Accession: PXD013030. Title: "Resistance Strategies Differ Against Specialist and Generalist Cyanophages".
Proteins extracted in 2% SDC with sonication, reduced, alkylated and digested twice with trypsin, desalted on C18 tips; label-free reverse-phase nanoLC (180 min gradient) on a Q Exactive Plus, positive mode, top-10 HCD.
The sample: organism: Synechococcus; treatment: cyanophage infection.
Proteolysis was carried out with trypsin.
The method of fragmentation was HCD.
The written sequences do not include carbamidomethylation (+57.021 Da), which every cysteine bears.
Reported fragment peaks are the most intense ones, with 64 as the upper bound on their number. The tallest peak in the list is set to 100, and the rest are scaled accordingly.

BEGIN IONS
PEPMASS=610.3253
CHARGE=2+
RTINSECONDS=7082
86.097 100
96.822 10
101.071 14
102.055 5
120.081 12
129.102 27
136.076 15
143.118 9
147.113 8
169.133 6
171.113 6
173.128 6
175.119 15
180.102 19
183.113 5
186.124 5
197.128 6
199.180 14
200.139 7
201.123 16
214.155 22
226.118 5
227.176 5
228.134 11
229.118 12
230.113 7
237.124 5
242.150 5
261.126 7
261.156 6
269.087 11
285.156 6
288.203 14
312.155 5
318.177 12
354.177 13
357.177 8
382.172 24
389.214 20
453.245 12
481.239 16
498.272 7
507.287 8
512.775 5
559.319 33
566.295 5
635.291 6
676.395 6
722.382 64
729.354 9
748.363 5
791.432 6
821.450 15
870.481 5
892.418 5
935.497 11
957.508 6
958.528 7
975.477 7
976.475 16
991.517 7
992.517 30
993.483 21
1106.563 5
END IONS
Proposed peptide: GGLGNVYGLAGNK 99%
Modifications: none | Formula: C53H86N16O17 | Theoretical neutral mass: 1218.6357 Da | Explained intensity: 53% | Bond coverage: 9 of 12
Ion assignments: 86.097 -> imm L/I, 129.102 -> y1-H2O+, 136.076 -> imm Y, 143.118 -> internal GL-CO, 147.113 -> y1+, 171.113 -> internal GL, 200.139 -> a3+, 228.134 -> b3+, 242.150 -> internal GLA, 261.156 -> y2+, 285.156 -> b4+, 318.177 -> y3+, 382.172 -> b5-NH3+, 389.214 -> y4+, 481.239 -> b6-NH3+, 498.272 -> b6+, 559.319 -> y6+, 722.382 -> y7+, 821.450 -> y8+, 935.497 -> y9+, 992.517 -> y10+